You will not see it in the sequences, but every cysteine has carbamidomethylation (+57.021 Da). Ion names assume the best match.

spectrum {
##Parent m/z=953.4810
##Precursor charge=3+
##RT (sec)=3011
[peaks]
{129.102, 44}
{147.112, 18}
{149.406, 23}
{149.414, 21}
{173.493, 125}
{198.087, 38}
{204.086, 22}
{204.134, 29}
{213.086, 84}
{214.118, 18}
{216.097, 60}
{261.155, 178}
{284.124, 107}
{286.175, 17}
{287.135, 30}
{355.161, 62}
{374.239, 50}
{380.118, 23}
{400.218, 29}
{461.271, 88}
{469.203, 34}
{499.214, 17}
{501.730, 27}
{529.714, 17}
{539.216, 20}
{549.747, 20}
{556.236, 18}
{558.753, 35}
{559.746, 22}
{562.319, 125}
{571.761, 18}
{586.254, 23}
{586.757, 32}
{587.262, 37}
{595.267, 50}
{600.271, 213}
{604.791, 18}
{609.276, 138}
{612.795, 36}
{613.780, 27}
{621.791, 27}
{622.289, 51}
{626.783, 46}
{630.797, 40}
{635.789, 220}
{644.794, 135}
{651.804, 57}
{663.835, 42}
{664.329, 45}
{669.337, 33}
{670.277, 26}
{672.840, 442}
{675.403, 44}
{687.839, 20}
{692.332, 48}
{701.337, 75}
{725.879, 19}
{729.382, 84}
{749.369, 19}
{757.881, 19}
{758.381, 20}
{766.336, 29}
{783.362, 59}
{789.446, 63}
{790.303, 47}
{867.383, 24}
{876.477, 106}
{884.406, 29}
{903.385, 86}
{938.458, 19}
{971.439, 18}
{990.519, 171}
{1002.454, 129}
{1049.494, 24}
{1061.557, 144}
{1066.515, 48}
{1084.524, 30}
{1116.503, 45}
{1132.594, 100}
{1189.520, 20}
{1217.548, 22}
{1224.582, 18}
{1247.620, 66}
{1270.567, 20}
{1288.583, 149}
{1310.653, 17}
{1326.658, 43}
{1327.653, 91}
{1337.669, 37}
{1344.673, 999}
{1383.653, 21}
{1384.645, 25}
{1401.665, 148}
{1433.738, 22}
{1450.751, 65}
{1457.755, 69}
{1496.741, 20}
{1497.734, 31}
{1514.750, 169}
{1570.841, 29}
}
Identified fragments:
147.112 → y1 +K
204.134 → y2 +G
261.155 → y3 +G
374.239 → y4 +I
461.271 → y5 +S
562.319 → y6 +T
675.403 → y7 +I
789.446 → y8 +N
876.477 → y9 +S
990.519 → y10 +N
1061.557 → y11 +A
1132.594 → y12 +A
1247.620 → y13 +D
1344.673 → y14 +P
672.840 → y14²⁺
1457.755 → y15 +L
729.382 → y15²⁺
1570.841 → y16 +L
499.214 → b5
790.303 → b8 +SGM(ox)
903.385 → b9 +L
1002.454 → b10 +V
501.730 → b10²⁺
1116.503 → b11 +N
558.753 → b11²⁺
1217.548 → b12 +T
609.276 → b12²⁺
1288.583 → b13 +A
644.794 → b13²⁺
1401.665 → b14 +L
701.337 → b14²⁺
1514.750 → b15 +L
757.881 → b15²⁺
129.102 → y1-H2O
1326.658 → y14-H2O
1327.653 → y14-NH3
663.835 → y14-H2O²⁺
664.329 → y14-NH3²⁺
938.458 → b10-CH4SO
549.747 → b11-H2O²⁺
600.271 → b12-H2O²⁺
1224.582 → b13-CH4SO
1270.567 → b13-H2O
635.789 → b13-H2O²⁺
1337.669 → b14-CH4SO
1383.653 → b14-H2O
1384.645 → b14-NH3
692.332 → b14-H2O²⁺
1450.751 → b15-CH4SO
1496.741 → b15-H2O
1497.734 → b15-NH3
749.369 → b15-NH3²⁺
198.087 → internal NT-H2O
213.086 → internal PD
214.118 → internal VN
216.097 → internal NT
284.124 → internal PDA
286.175 → internal TAL
287.135 → internal NTA
355.161 → internal PDAA
400.218 → internal NTAL
469.203 → internal PDAAN
556.236 → internal PDAANS
758.381 → b15²⁺+i
First choice: TKN(-nh3)GDSGM(ox)LVNTALLPDAANSNITSIGGK
Reliability: 0.70
Neutral mass: 2857.421 Da

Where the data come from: Proteins were cut into peptides with trypsin. The instrument was Orbitrap Fusion, and the fragmentation method was HCD.